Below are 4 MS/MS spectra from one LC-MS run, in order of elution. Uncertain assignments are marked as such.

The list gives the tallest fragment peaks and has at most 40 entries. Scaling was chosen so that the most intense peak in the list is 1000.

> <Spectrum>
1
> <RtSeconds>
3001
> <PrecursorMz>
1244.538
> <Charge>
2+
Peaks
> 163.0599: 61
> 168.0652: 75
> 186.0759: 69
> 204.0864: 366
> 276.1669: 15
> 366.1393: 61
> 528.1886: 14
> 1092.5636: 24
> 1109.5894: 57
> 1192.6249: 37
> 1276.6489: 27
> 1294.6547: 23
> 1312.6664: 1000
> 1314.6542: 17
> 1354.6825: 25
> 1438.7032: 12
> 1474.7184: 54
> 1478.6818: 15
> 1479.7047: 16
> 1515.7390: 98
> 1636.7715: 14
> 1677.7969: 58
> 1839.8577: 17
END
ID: unknown

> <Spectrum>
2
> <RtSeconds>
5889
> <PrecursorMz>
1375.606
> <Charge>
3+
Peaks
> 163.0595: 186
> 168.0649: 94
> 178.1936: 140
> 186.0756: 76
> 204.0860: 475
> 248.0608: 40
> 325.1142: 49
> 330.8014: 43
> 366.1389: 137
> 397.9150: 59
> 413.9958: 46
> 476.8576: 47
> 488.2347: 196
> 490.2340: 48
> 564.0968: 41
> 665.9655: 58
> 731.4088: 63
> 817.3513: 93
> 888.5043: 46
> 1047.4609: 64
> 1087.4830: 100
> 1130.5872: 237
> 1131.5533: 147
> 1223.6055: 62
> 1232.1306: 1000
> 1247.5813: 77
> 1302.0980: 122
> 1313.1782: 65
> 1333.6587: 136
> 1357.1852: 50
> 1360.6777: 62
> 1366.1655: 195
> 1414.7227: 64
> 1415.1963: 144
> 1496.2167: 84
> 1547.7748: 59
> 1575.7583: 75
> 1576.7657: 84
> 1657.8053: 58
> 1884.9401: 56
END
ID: DRSPEEYGITVISQPLN[Glycan:HexNAc2Hex9]LTK, 90%
Monoisotopic mass: 4123.8088 Da; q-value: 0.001; Source protein: Retinal-specific phospholipid-transporting ATPase ABCA4 (ABCA4, P78363); Protein's organism: Homo sapiens
Interpreted peaks: 1047.4609 -> b9, 1247.5813 -> b11, 1360.6777 -> b12, 1575.7583 -> b14, 1547.7748 -> a14, 168.0649 -> oxonium HexNAc-2H2O, 186.0756 -> oxonium HexNAc-H2O, 204.0860 -> oxonium HexNAc, 366.1389 -> oxonium HexHexNAc, 1130.5872 -> Y0++, 1232.1306 -> Y1++, 1333.6587 -> Y2++, 1414.7227 -> Y3++, 1576.7657 -> Y5++

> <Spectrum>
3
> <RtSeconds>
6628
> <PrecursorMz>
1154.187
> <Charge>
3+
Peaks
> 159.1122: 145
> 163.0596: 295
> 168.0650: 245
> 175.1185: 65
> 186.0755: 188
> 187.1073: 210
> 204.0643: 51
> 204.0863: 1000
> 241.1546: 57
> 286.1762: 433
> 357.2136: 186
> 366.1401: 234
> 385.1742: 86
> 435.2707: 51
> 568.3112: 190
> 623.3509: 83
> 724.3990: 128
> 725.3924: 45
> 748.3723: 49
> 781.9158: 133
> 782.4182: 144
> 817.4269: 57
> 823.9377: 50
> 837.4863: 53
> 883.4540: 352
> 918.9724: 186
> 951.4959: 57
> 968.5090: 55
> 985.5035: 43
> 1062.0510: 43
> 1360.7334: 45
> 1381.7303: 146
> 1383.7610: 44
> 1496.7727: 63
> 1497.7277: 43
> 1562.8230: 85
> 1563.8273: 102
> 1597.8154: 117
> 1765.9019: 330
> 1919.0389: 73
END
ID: no reliable match

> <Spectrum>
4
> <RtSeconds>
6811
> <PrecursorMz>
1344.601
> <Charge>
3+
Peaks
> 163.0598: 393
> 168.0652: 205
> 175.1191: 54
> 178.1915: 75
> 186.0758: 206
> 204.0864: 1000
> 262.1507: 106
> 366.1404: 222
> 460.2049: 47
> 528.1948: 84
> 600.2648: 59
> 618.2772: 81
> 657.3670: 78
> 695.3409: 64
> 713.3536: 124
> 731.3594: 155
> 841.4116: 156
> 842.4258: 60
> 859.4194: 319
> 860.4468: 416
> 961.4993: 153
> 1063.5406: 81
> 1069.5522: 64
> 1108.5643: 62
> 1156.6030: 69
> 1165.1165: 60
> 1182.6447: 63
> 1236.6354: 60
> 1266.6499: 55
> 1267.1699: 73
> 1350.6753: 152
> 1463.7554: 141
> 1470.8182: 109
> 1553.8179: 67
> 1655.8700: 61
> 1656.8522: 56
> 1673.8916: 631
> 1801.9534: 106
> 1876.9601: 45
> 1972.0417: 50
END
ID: TAADTTGLQPILNQFTPAN[Glycan:HexNAc2Hex8]ISR, 90%
Monoisotopic mass: 4030.7887 Da; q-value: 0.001; Source protein: Integrin alpha-V (ITGAV, P06756); Protein's organism: Homo sapiens
Interpreted peaks: 175.1191 -> y1, 262.1507 -> y2, 657.3670 -> y6, 1470.8182 -> y13, 460.2049 -> b5, 618.2772 -> b7, 731.3594 -> b8, 859.4194 -> b9, 1069.5522 -> b11, 1182.6447 -> b12, 600.2648 -> b7-H2O, 713.3536 -> b8-H2O, 841.4116 -> b9-H2O, 1553.8179 -> b15-H2O, 168.0652 -> oxonium HexNAc-2H2O, 186.0758 -> oxonium HexNAc-H2O, 204.0864 -> oxonium HexNAc, 366.1404 -> oxonium HexHexNAc, 528.1948 -> oxonium Hex2HexNAc, 1165.1165 -> Y0++, 1266.6499 -> Y1++

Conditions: Source species: Homo sapiens. Experimental condition: material: retinal pigment epithelium, organelle-enriched fraction; clinical group: no AMD (Minnesota Grading System stage 1). The digest was prepared with trypsin. Instrument: Orbitrap Fusion Lumos.